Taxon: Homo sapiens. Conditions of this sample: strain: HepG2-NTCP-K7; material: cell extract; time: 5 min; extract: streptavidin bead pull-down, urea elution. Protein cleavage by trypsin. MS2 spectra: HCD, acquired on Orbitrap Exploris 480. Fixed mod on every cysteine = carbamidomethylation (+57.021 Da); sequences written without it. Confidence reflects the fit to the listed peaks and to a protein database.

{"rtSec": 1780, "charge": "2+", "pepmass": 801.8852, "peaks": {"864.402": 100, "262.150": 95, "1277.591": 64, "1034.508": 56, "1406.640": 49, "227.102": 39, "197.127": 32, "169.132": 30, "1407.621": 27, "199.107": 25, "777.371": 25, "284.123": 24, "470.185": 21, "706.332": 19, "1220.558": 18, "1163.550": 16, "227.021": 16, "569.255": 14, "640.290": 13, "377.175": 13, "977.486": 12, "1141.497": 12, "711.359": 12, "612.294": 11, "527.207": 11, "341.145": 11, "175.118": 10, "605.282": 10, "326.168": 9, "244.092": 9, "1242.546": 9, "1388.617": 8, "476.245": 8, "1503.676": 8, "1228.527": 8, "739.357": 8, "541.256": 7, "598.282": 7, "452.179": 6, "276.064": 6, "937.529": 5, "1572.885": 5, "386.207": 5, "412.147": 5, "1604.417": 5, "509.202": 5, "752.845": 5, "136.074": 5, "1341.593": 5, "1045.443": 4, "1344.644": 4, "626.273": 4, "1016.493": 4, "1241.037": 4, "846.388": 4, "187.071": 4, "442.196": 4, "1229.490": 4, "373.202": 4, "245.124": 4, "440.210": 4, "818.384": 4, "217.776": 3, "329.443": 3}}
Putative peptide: VPEGGEGISATEVDSR [very high]
PTMs: none
Elemental formula: C65H107N19O28
Monoisotopic mass: 1601.7533 Da
Explained intensity: 81%
Bond coverage: 15 of 15
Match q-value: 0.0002
Protein match: Microtubule-actin cross-linking factor 1, isoforms 1/2/3/4/5 (MACF1, Q9UPN3)
Protein positions: 300-315
Taxon: Homo sapiens
Peak identities: y8 at 864.402 | y2 at 262.150 | y13 at 1277.591 | y10 at 1034.508 | y14 at 1406.640 | int. PE at 227.102 | b2 at 197.127 | a2 at 169.132 | int. PE-CO at 199.107 | y7 at 777.371 | int. PEG at 284.123 | int. PEGGE at 470.185 | y6 at 706.332 | y12 at 1220.558 | y11 at 1163.550 | b6 at 569.255 | y3 at 377.175 | y9 at 977.486 | a8 at 711.359 | int. PEGGEG at 527.207 | int. PEGG at 341.145 | y1 at 175.118 | y5 at 605.282 | b3 at 326.168 | int. EGG at 244.092 | y14-H2O at 1388.617 | y4 at 476.245 | y15 at 1503.676 | b8 at 739.357 | a6 at 541.256 | a7 at 598.282 | b14 at 1341.593 | b7 at 626.273 | y10-H2O at 1016.493 | y8-H2O at 846.388 | int. EG at 187.071 | y2-NH3 at 245.124 | b5 at 440.210